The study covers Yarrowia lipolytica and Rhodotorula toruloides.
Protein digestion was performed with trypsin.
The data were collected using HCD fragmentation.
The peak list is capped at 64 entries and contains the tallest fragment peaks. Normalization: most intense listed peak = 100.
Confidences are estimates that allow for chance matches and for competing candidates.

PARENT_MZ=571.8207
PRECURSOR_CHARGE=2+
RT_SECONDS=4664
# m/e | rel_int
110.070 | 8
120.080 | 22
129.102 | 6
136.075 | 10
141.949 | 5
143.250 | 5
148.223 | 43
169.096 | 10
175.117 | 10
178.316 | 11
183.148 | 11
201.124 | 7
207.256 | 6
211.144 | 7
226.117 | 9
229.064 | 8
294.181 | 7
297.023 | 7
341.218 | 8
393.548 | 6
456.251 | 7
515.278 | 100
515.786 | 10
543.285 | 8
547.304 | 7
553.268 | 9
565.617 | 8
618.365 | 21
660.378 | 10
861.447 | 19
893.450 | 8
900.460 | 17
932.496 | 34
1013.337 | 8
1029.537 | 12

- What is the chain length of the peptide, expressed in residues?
  10 amino acid residues.

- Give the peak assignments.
  294.181 (y2); 618.365 (y5); 861.447 (y7); 932.496 (y8); 1029.537 (y9); 515.278 (y9++); 211.144 (b2); 129.102 (y1-H2O); 183.148 (a2); 169.096 (int. PA); 226.117 (int. PAG); 120.080 (immonium F)

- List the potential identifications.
  IPAGWPNLFK
Estimated probability: 0.98

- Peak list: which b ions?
  b2.